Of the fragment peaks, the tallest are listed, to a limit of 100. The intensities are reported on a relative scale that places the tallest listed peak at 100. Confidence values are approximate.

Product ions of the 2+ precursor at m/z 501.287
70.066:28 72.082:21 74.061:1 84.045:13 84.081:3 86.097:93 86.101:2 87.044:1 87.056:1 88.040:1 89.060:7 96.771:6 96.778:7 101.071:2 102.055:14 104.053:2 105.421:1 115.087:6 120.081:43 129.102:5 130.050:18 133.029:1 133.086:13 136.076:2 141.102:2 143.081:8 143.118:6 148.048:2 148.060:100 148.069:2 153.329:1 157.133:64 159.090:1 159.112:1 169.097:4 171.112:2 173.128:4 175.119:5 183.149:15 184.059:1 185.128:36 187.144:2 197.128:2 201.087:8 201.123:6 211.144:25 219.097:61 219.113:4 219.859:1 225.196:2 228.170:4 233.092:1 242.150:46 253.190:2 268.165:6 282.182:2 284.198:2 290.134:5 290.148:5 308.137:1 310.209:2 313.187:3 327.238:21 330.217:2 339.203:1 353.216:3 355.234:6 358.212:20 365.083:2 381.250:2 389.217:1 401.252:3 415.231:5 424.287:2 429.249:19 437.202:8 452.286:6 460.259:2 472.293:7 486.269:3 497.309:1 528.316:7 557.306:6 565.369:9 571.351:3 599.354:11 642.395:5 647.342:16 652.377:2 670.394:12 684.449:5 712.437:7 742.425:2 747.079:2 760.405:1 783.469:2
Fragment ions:
- 148.060: y1+
- 219.097: y2+
- 290.134: y3+
- 437.202: y4+
- 647.342: y6+
- 185.128: b2+
- 242.150: b3+
- 355.234: b4+
- 452.286: b5+
- 565.369: b6+
- 712.437: b7+
- 783.469: b8+
- 130.050: y1-H2O+
- 201.087: y2-H2O+
- 157.133: a2+
- 327.238: a4+
- 115.087: internal-AA-CO
- 143.081: internal-AA
- 143.118: internal-IG-CO
- 171.112: internal-IG
- 183.149: internal-LP-CO
- 211.144: internal-LP
- 219.113: internal-FA
- 268.165: internal-GLP
- 284.198: internal-IGL
- 290.148: internal-FAA
- 358.212: internal-PLF
- 381.250: internal-IGLP
- 429.249: internal-PLFA
- 70.066: imm P
- 84.045: imm E-H2O
- 86.097: imm L/I
- 102.055: imm E
- 120.081: imm F
Candidates:
#1 AIGLPLFAAE: 0.99
Elemental formula: C48H76N10O13; Share of listed intensity explained: 77%; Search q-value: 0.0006; Observed mass: 1000.559 Da; Order taken from the database: A1-I2

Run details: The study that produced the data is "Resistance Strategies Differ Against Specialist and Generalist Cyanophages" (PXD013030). Sample conditions: organism: Synechococcus; treatment: cyanophage infection. The digest was prepared with trypsin. How were the spectra acquired? On Q Exactive, using HCD.